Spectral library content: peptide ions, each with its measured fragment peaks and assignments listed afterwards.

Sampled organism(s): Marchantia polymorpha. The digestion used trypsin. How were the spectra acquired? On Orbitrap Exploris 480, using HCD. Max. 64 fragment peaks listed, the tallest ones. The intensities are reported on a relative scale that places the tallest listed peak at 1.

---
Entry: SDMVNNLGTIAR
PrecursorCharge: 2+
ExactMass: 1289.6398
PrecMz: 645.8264
mz: [120.081,129.102,131.070,136.075,147.112,157.060,169.097,175.071,175.119,199.107,202.082,203.066,203.121,214.154,227.102,240.097,244.129,246.156,252.109,258.108,261.155,268.164,317.108,327.167,331.197,334.106,355.160,359.239,381.187,398.214,440.249,444.281,460.288,466.274,468.244,469.250,517.308,524.299,524.791,553.335,564.313,582.336,630.392,678.355,693.367,710.372,711.377,711.442,744.434,807.434,823.452,824.461,841.451,858.477,869.448,937.544,940.521,957.547,1047.592,1048.575,1065.603,1088.583,1176.635,1194.645]
rel_int: [0.096,0.102,0.077,0.049,0.090,0.103,0.062,0.073,0.158,0.500,0.107,0.229,0.135,0.086,0.600,0.071,0.079,0.079,0.086,0.080,0.235,0.084,0.116,0.047,0.279,0.328,0.862,0.052,0.074,0.355,0.098,0.072,0.058,0.057,0.179,0.222,0.546,0.086,0.056,0.057,0.087,0.208,0.251,0.064,0.070,0.092,0.287,0.079,0.272,0.070,0.054,0.623,0.153,1.000,0.052,0.389,0.065,0.288,0.073,0.225,0.306,0.066,0.051,0.216]
assignment: [null,null,null,null,null,null,null,"a2","y1",null,null,"b2",null,null,null,null,null,"y2",null,null,null,null,null,null,null,"b3",null,"y3",null,null,null,null,"y4",null,null,null,"y5",null,null,null,null,null,"y6",null,null,null,null,null,"y7",null,null,null,"y8-17","y8",null,null,"y9-17","y9",null,null,null,"y10",null,null]
Confidence: 0.99

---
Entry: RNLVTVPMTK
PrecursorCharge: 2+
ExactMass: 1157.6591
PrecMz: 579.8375
mz: [129.102,130.086,136.075,147.113,153.102,157.097,157.108,169.133,185.165,197.128,201.106,218.150,229.100,230.150,248.160,283.674,292.678,310.212,312.138,319.198,330.148,333.208,342.212,367.233,376.219,379.200,390.739,458.243,476.253,483.302,491.246,540.324,550.252,556.356,562.278,566.341,567.334,570.831,584.351,611.397,638.397,639.393,655.424,665.406,666.393,674.319,683.419,691.323,692.328,791.393,830.408,847.415,848.418,883.517,911.512,943.490,960.501,961.502,968.539,984.565,994.551,1012.560,1030.572,1060.572]
rel_int: [0.331,0.197,0.044,0.334,0.036,0.033,0.036,1.000,0.038,0.651,0.069,0.043,0.127,0.136,0.454,0.033,0.037,0.031,0.027,0.028,0.132,0.122,0.037,0.032,0.152,0.052,0.036,0.080,0.421,0.063,0.059,0.030,0.030,0.030,0.067,0.107,0.028,0.071,0.221,0.061,0.027,0.110,0.526,0.035,0.039,0.029,0.966,0.074,0.102,0.056,0.028,0.164,0.387,0.323,0.383,0.053,0.099,0.468,0.054,0.122,0.028,0.106,0.044,0.086]
assignment: ["y1-18","y1-17",null,"y1",null,null,null,"internal-VP-28",null,"internal-VP","internal-PM-28",null,"internal-PM","y2-18","y2","b5-18^2","b5^2",null,"internal-PMT-18",null,"internal-PMT","b6-18^2","b6^2",null,null,"y3","b7^2","y4-18","y4","b4",null,null,null,"a5",null,"b5-18",null,"precursor-18^2","b5",null,null,null,"a6","b6-18","b6-17",null,"b6",null,null,null,null,null,null,"a8","b8",null,null,null,null,"a9","b9-18","b9",null,null]
Confidence: 0.99